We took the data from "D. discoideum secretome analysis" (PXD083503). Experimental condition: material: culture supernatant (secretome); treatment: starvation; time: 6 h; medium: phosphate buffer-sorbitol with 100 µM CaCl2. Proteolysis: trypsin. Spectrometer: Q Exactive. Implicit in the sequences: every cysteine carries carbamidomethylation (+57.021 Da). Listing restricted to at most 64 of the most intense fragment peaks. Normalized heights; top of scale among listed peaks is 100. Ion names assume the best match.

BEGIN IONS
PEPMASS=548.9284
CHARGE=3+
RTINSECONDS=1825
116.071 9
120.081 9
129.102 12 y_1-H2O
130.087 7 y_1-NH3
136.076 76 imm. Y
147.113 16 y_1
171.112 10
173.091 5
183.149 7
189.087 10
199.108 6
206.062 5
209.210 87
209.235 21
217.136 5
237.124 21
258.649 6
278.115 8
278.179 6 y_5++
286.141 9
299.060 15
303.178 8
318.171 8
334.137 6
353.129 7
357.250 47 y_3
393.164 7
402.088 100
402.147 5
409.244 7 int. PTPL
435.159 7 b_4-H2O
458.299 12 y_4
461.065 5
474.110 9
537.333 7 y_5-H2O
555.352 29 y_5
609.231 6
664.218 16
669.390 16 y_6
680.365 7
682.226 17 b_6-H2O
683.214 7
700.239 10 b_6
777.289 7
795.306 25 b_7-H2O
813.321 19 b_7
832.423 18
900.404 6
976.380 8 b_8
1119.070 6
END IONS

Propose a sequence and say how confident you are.
EGEHCSLYNPTPLK
How sure: 99%

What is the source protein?
Uncharacterized protein (DDB_G0285923, Q54MI4), residues 500 to 513.